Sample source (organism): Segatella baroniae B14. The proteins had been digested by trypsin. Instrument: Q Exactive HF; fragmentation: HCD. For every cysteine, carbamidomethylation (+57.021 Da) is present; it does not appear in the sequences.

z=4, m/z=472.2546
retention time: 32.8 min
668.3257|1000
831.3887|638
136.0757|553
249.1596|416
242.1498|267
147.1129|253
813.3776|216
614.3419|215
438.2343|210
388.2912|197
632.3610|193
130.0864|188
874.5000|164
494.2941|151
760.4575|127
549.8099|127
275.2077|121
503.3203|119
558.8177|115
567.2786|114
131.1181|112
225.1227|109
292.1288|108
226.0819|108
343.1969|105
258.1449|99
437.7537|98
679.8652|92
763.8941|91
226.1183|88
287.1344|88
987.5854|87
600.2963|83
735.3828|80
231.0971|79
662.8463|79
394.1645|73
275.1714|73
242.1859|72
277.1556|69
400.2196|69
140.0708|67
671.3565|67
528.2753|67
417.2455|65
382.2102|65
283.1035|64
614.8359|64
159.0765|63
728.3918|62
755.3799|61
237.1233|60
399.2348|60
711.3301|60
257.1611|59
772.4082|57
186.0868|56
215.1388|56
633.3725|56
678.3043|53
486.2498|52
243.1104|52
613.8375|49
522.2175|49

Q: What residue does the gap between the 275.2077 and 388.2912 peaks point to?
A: Observed difference: 113.0835. Matching residue: leucine or isoleucine (L/I). Residue mass: 113.0841.

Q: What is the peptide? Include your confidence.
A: IQTGQNQELNKEDLKK, high, 99%

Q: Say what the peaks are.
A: 130.0864 = y1-NH3 | 147.1129 = y1 | 225.1227 = b2-NH3 | 242.1498 = b2 | 275.2077 = y2 | 287.1344 = internal QTG | 343.1969 = b3 | 382.2102 = b4-H2O | 388.2912 = y3 | 400.2196 = b4 | 437.7537 = y7++ | 494.2941 = y8++ | 503.3203 = y4 | 528.2753 = b5 | 549.8099 = y9-H2O++ | 558.8177 = y9++ | 613.8375 = y10-H2O++ | 632.3610 = y5 | 671.3565 = y11-NH3++ | 679.8652 = y11++ | 735.3828 = y12-NH3++ | 760.4575 = y6 | 763.8941 = y13-NH3++ | 772.4082 = y13++ | 874.5000 = y7 | 987.5854 = y8
Another precursor seems to contribute: IYTEYQK (2+), giving 275.1714 = y2 | 277.1556 = b2 | 438.2343 = y3 | 567.2786 = y4 | 668.3257 = y5 | 831.3887 = y6